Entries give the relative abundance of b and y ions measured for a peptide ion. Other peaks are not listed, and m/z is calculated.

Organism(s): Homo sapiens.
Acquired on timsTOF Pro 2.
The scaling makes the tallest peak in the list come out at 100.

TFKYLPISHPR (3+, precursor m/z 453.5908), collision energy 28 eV
* 272.172   61 <y2>
* 305.177   22 <y5^2+>
* 353.703   29 <y6^2+>
* 409.231   23 <y3>
* 496.263   91 <y4>
* 540.282   35 <b4>
* 609.347   14 <y5>
* 653.366   18 <b5>
* 706.399   100 <y6>
* 819.484   42 <y7>

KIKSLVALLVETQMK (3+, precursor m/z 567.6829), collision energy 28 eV
* 370.281   42 <b3>
* 406.212   25 <y3>
* 427.297   60 <b8^2+>
* 507.260   98 <y4>
* 570.397   90 <b5>
* 636.302   100 <y5>
* 669.466   75 <b6>
* 735.371   23 <y6>
* 740.503   21 <b7>
* 848.455   94 <y7>
* 853.587   21 <b8>
* 961.539   23 <y8>

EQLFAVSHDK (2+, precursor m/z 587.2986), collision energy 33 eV
* 258.108   77 <b2>
* 262.140   9 <y2>
* 371.193   37 <b3>
* 399.199   99 <y3>
* 486.231   30 <y4>
* 585.299   23 <y5>
* 589.298   46 <b5>
* 656.336   100 <y6>
* 803.405   37 <y7>
* 916.489   96 <y8>

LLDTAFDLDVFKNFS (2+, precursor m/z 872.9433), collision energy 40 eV
* 253.118   72 <y2>
* 342.202   56 <b3>
* 367.161   15 <y3>
* 443.250   69 <b4>
* 495.256   61 <y4>
* 514.287   47 <b5>
* 642.325   83 <y5>
* 741.393   100 <y6>
* 776.383   32 <b7>
* 856.420   59 <y7>
* 969.504   31 <y8>
* 1004.494   32 <b9>
* 1084.531   40 <y9>
* 1103.562   15 <b10>
* 1231.599   60 <y10>
* 1302.636   39 <y11>
* 1403.684   32 <y12>

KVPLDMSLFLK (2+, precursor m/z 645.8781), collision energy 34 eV
* 407.265   39 <y3>
* 520.349   55 <y4>
* 607.381   38 <y5>
* 738.422   62 <y6>
* 771.407   42 <b7>
* 853.449   46 <y7>
* 966.533   77 <y8>
* 1031.559   14 <b9>
* 1063.586   100 <y9>
* 1144.643   15 <b10>
* 1162.654   14 <y10>

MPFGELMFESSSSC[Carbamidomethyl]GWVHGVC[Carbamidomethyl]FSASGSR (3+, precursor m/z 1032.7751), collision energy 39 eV
* 477.242   17 <y5>
* 562.233   38 <b5>
* 582.764   92 <y11^2+>
* 964.412   34 <y18^2+>
* 1007.928   15 <y19^2+>
* 1027.463   35 <y10>
* 1035.431   18 <b18^2+>
* 1072.450   55 <y20^2+>
* 1145.984   100 <y21^2+>
* 1164.521   32 <y11>
* 1263.590   20 <y12>
* 1268.046   71 <y23^2+>
* 1361.078   15 <y25^2+>
* 1434.612   62 <y26^2+>
* 1483.139   74 <y27^2+>

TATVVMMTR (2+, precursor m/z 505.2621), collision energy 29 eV
* 274.140   88 <b3>
* 538.248   100 <y4>
* 637.316   43 <y5>
* 736.384   100 <y6>
* 837.432   49 <y7>

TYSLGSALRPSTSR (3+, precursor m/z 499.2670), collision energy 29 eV
* 265.118   5 <b2>
* 274.145   4 <y5^2+>
* 352.150   2 <b3>
* 352.196   5 <y6^2+>
* 363.199   1 <y3>
* 408.738   3 <y7^2+>
* 450.231   6 <y4>
* 465.234   2 <b4>
* 487.773   1 <y9^2+>
* 516.283   34 <y10^2+>
* 547.283   18 <y5>
* 572.825   15 <y11^2+>
* 609.288   2 <b6>
* 616.341   100 <y12^2+>
* 697.873   7 <y13^2+>
* 703.385   4 <y6>
* 974.538   1 <y9>